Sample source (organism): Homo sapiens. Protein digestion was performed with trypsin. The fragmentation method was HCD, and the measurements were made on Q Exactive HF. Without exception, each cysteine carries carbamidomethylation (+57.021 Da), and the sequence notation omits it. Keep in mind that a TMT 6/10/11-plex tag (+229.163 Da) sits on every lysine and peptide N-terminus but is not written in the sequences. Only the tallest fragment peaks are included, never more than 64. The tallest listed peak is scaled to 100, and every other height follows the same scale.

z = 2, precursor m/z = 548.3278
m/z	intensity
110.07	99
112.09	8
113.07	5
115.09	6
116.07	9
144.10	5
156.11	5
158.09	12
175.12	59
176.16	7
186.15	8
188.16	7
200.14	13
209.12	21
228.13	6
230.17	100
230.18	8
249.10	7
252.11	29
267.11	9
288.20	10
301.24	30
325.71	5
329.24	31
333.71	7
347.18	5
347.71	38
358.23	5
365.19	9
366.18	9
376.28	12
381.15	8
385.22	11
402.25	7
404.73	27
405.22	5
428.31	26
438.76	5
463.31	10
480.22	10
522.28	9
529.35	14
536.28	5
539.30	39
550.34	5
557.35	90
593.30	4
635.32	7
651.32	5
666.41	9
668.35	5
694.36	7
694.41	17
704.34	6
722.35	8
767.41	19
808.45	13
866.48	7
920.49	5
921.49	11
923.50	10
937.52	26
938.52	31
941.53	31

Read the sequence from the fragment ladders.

Charge 2+ and m/z 548.3278 put the neutral mass of the precursor at 1094.641 Da.

y series, C-terminal residue first, counted from water plus a proton (19.018):
y1 175.12: +156.10 = R
y2 288.20: +113.08 = L/I
y3 402.25: +114.05 = N
y4 539.30: +137.05 = H
y5 668.35: +129.05 = E
y6 767.41: +99.06 = V
Gap from the last y ion to MH+: 328.24 = V with the terminal +229.16

b-ion ladder, read starting at the N-terminus, from a single proton (1.007):
b1 329.24: +328.23 = V with the terminal +229.16
b2 428.31: +99.07 = V
b3 557.35: +129.04 = E
b4 694.41: +137.06 = H
b5 808.45: +114.04 = N
From the final b ion to the whole peptide (MH+ minus water): 269.19 = possibly L/I + R (order not shown)

Match: VVEHNIR, calculated mass 1094.640 Da. Telling L from I takes more than these masses.

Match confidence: confident, 99%
Ion assignments: 110.07 -> immonium H | 112.09 -> immonium R-17 | 158.09 -> y1-17 | 175.12 -> y1 | 200.14 -> NI-28 internal | 228.13 -> NI internal | 230.17 -> whole tag | 249.10 -> EH-18 internal | 252.11 -> HN internal | 267.11 -> EH internal | 288.20 -> y2 | 301.24 -> a1 | 329.24 -> b1 | 347.71 -> b4^2+ | 365.19 -> HNI internal | 366.18 -> VEH internal | 381.15 -> EHN internal | 385.22 -> y3-17 | 402.25 -> y3 | 404.73 -> b5^2+ | 428.31 -> b2 | 480.22 -> VEHN internal | 522.28 -> y4-17 | 529.35 -> a3 | 539.30 -> y4 | 557.35 -> b3 | 651.32 -> y5-17 | 666.41 -> a4 | 668.35 -> y5 | 694.41 -> b4 | 767.41 -> y6 | 808.45 -> b5